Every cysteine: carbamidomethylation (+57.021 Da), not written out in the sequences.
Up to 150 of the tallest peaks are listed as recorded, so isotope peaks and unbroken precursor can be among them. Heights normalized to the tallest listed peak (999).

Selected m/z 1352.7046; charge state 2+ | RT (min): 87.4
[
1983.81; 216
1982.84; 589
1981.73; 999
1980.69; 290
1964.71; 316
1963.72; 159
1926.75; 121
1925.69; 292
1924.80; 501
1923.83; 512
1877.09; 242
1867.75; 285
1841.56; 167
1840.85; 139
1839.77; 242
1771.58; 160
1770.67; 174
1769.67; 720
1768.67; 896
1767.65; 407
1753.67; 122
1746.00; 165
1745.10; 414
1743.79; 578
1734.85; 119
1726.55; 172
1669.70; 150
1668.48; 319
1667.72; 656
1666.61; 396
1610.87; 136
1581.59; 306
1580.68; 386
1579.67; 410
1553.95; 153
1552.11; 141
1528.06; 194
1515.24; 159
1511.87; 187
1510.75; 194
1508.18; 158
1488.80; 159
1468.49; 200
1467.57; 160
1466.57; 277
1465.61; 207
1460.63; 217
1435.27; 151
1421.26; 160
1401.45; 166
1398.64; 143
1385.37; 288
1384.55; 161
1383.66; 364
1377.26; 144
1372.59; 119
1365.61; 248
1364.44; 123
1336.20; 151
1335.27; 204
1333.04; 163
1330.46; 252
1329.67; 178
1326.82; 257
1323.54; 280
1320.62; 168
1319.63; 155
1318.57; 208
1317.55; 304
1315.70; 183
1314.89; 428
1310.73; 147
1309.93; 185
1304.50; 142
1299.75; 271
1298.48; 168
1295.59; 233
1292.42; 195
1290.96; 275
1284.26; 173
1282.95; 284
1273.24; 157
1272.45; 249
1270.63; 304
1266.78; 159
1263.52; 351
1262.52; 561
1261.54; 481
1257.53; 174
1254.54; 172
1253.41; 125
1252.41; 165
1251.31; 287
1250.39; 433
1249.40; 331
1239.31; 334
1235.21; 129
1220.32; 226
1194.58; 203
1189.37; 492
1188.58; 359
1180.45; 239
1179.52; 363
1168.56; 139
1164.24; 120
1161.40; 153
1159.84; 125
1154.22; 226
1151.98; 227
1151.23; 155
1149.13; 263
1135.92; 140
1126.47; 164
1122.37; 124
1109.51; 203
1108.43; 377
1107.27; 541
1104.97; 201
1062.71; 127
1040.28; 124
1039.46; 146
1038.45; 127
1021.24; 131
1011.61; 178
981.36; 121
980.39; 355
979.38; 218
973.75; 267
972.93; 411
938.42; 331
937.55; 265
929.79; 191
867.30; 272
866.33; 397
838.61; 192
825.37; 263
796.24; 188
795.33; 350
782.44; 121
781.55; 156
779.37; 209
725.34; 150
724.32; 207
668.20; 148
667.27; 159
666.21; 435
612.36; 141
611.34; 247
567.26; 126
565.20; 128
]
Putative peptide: LDGLVIIGGVTSNTDAAQLAETFAEAK 99%
Modifications: none
Monoisotopic mass: 2703.3967 Da
Precursor mass error: -0.8 ppm
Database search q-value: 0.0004
Neutral mass: 2703.395 Da
Stretches of unproven order: L1-I6, G9-V10, A16-Q18, F23-K27
Matched peaks: 565.20: y5 | 611.34: b6 | 666.21: y6 | 667.27: y6 M+1 | 724.32: b7 | 795.33: y7 | 796.24: y7 M+1 | 866.33: y8 | 867.30: y8 M+1 | 937.55: b10 | 979.38: y9 | 1038.45: b11 | 1249.40: y12 | 1364.44: y13 | 1465.61: y14 | 1579.67: y15 | 1580.68: y15 M+1 | 1666.61: y16 | 1767.65: y17 | 1923.83: y19 | 1924.80: y19 M+1 | 1980.69: y20

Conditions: The proteins underwent trypsin digestion. The experiment used CID for fragmentation. Fragment tolerance: 0.5 m/z.